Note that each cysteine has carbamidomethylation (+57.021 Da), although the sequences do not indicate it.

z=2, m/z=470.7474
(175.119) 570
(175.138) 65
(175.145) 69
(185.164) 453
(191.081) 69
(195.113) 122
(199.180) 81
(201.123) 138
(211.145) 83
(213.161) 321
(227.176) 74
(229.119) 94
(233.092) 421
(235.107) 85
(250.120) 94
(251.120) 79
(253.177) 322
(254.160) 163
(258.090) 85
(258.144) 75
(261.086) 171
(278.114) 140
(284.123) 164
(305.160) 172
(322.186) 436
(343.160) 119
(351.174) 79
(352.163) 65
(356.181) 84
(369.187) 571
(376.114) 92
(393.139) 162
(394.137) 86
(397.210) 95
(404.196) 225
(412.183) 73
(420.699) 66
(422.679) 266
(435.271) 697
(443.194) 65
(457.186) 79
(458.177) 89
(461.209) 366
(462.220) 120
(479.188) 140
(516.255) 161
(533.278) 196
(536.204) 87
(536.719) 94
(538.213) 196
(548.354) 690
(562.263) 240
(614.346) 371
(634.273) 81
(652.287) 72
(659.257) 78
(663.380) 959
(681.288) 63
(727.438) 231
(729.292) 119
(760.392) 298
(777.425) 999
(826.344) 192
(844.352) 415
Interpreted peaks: 175.119 y1; 322.186 y2; 435.271 y3; 548.354 y4; 663.380 y5; 777.425 y6; 278.114 b2; 393.139 b3; 305.160 y2-17; 760.392 y6-17; 261.086 b2-17; 376.114 b3-17; 250.120 a2; 199.180 internal LL-28; 201.123 internal DL-28; 227.176 internal LL; 229.119 internal DL; 343.160 internal NDL
Sequence: YNDLLFR
Reliability: almost certain
Also possible: none in contention
Modifications: none; Elemental formula: C44H65N11O12; Monoisotopic mass: 939.4814 Da; Error: -1.2 ppm; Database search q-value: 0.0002; Protein match: Zona pellucida binding protein 2 (ZPBP2, M3YU46); Residues whose order the peaks leave open: none

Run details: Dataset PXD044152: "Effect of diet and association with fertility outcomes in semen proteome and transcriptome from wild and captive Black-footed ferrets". The origin of the sample is Mustela nigripes. Sample conditions: material: semen (pooled by diet group); method: C18 nanoLC 60 min, Orbitrap Exploris 480, data-dependent acquisition. Protein digestion was performed with trypsin.